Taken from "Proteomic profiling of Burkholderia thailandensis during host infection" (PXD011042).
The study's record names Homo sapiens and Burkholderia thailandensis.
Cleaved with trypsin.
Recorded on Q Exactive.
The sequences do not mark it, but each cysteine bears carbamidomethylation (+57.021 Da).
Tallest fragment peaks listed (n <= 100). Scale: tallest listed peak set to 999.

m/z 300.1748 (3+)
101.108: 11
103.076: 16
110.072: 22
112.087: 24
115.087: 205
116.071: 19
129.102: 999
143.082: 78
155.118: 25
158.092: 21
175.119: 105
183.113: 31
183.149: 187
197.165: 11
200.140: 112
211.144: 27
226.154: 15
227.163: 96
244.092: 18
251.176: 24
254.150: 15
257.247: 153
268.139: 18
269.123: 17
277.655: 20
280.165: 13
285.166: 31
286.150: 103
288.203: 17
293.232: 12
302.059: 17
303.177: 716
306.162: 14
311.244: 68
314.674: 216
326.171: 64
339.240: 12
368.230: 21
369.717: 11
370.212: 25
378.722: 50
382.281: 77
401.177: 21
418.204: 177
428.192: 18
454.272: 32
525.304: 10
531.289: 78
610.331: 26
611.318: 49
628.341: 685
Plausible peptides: {"AAKPIDQR": 0.99}
PTMs: none
Chemical formula: C38H67N13O12
Mass error: -0.7 ppm
Cleavages seen: 6 of 7
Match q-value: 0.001
Protein: Citrate synthase (gltA, A0AAW9CW84)
Location: 426-433
Neutral mass: 897.503 Da
Order taken from the database: none
Peak identities:
imm. K	101.108
imm. R-NH3	112.087
a(2)	115.087
b(2)	143.082
y(1)-NH3	158.092
y(1)	175.119
internal-PI-CO	183.149
internal-AK	200.140
internal-PI	211.144
internal-KP	226.154
internal-DQ	244.092
b(3)-NH3	254.150
y(2)-H2O	285.166
y(2)-NH3	286.150
y(2)	303.177
y(5)-NH3^2	306.162
y(5)^2	314.674
internal-PID	326.171
internal-KPI	339.240
b(4)	368.230
y(6)-H2O^2	369.717
y(6)-NH3^2	370.212
y(6)^2	378.722
y(3)-NH3	401.177
y(3)	418.204
y(4)	531.289
y(5)-H2O	610.331
y(5)-NH3	611.318
y(5)	628.341